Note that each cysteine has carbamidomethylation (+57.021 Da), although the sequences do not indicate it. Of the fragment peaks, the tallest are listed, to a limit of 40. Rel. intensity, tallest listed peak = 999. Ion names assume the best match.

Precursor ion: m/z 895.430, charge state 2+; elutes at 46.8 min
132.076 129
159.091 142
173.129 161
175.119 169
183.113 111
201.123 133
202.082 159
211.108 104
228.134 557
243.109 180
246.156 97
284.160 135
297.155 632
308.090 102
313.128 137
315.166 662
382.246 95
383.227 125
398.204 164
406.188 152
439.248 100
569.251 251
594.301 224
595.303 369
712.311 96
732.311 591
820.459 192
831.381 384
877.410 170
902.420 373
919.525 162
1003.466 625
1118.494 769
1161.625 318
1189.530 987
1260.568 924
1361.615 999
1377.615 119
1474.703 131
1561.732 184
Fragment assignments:
  175.119 y1
  246.156 y2
  406.188 y3
  569.251 y4
  732.311 y5
  831.381 y6
  902.420 y7
  1003.466 y8
  1118.494 y9
  1189.530 y10
  1260.568 y11
  1361.615 y12
  173.129 internal VT-CO
  183.113 internal VT-H2O
  201.123 internal VT
Putative peptide: (ac)-LSSVTAADTAVYYCAR
How sure: 0.90
Modifications: acetylation on the N-terminus; Molecular formula: C77H120N20O27S; Intensity explained: 56%; Cleavages seen: 12 of 15; Neutral mass: 1788.845 Da; Residues whose order the peaks leave open: L1-V4

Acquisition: The sample was sourced from Homo sapiens. Serum autoantibodies from pemphigus patients were affinity-purified on the autoantigen desmoglein, and the bound and unbound antibody fractions were sequenced by mass spectrometry. The aim was to define the clonal diversity and variable gene usage of the serum autoantibody response and compare it with genetic (phage display) data. Some patients were sampled repeatedly over years to follow clonal dynamics. The sample: material: serum antibodies; extract: desmoglein affinity-purified (bound) fraction; method: LC-MS/MS, Q Exactive Plus. Peptides were produced with trypsin as the protease. Fragmentation: HCD.